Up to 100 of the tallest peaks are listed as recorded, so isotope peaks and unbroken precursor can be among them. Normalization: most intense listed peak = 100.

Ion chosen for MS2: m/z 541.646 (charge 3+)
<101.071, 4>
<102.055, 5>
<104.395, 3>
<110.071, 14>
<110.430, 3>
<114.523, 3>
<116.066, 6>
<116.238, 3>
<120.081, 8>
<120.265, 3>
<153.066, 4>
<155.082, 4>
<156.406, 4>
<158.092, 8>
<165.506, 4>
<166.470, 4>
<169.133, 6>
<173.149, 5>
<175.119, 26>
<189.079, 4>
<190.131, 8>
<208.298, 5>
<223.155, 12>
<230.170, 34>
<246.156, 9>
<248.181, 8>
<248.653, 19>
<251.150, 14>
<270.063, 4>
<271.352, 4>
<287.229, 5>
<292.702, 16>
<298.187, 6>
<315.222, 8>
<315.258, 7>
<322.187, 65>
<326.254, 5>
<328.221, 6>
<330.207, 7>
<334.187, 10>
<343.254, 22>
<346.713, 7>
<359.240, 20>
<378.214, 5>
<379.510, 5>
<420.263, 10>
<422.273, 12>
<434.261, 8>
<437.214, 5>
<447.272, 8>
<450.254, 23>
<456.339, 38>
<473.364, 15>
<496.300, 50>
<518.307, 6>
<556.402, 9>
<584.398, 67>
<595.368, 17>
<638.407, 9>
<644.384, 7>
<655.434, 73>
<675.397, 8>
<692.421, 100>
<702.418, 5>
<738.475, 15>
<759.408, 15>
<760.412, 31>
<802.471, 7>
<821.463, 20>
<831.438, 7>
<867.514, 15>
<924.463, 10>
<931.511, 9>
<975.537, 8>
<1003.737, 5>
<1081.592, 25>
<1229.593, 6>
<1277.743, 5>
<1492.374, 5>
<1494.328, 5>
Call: [+229.1629]-LLQAM[+15.9949]EPVHIAR 99%
Mods: a TMT 6/10/11-plex tag on the N-terminus and oxidation on M5 | Formula: C69[13C]4H124N19[15N]O19S | Theoretical neutral mass: 1621.9177 Da | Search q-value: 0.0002 | Measured neutral mass: 1621.916 Da | Order not fixed by the main ion series: none
Fragment annotation:
m/z 692.421: y6
m/z 655.434: b4
m/z 584.398: b3
m/z 322.187: HIA internal
m/z 496.300: y4
m/z 456.339: b2
m/z 230.170: tag ion
m/z 175.119: y1
m/z 343.254: b1
m/z 821.463: y7
m/z 359.240: y3
m/z 248.653: y4(2+)
m/z 595.368: y5
m/z 867.514: b6-64
m/z 738.475: b5-64
m/z 110.071: H immonium
m/z 251.150: HI internal
m/z 223.155: HI-28 internal
m/z 334.187: PVH internal
m/z 931.511: b6
m/z 246.156: y2
m/z 638.407: b4-17
m/z 556.402: a3
m/z 975.537: y9-64
m/z 158.092: y1-17
m/z 675.397: y6-17
m/z 447.272: PVHI internal
m/z 346.713: y6(2+)
m/z 802.471: b5
m/z 315.258: a1
m/z 518.307: PVHIA internal
m/z 298.187: y5(2+)
m/z 102.055: E immonium
m/z 101.071: Q immonium

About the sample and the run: Source species: Canis lupus familiaris. Experimental condition: strain: MDCK-II. Peptides were generated by digestion with trypsin. MS/MS acquired on Orbitrap Fusion Lumos.